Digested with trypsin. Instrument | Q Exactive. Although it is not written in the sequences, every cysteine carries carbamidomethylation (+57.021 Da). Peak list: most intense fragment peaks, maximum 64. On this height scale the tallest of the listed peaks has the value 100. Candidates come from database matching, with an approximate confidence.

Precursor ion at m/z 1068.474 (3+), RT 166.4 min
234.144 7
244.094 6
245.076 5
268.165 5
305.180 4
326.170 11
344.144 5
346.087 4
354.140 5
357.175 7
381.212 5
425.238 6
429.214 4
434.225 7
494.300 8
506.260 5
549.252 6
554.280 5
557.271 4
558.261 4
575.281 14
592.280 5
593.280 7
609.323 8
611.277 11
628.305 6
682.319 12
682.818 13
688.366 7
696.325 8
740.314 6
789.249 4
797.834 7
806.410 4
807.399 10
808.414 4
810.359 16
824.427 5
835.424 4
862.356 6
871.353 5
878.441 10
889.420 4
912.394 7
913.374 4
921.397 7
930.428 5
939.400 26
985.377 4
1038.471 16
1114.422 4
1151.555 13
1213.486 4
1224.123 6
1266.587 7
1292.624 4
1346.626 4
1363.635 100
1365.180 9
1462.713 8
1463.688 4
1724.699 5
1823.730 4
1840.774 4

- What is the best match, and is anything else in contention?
  QAGDGKAPVAGGEEDDDEVPDLVENFDEASK
Certainty: very strong

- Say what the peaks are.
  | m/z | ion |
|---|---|
| 234.144 | y2 |
| 305.180 | y3 |
| 434.225 | y4 |
| 549.252 | y5 |
| 696.325 | y6 |
| 810.359 | y7 |
| 939.400 | y8 |
| 1038.471 | y9 |
| 1151.555 | y10 |
| 1266.587 | y11 |
| 1363.635 | y12 |
| 682.319 | y12++ |
| 1462.713 | y13 |
| 557.271 | b6 |
| 628.305 | b7 |
| 824.427 | b9 |
| 871.353 | b18++ |
| 1840.774 | b19 |
| 921.397 | y8-H2O |
| 1346.626 | y12-NH3 |
| 354.140 | b4-H2O |
| 611.277 | b7-NH3 |
| 806.410 | b9-H2O |
| 807.399 | b9-NH3 |
| 878.441 | b10-NH3 |
| 682.818 | b15-H2O++ |
| 740.314 | b16-H2O++ |
| 797.834 | b17-H2O++ |
| 1724.699 | b18-NH3 |
| 862.356 | b18-H2O++ |
| 1823.730 | b19-NH3 |
| 912.394 | b19-NH3++ |
| 244.094 | int EN |
| 245.076 | int ED |
| 268.165 | int APV |
| 326.170 | int EVP |
| 344.144 | int DEV |
| 346.087 | int DDD |
| 425.238 | int VPDL |
| 554.280 | int PDLVE |

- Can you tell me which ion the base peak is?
  Assignment for m/z 1363.635: y12, i.e. the last 12 residues (PDLVENFDEASK), charge 1+.

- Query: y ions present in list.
  y2, y3, y4, y5, y6, y7, y8, y9, y10, y11, y12 and y13.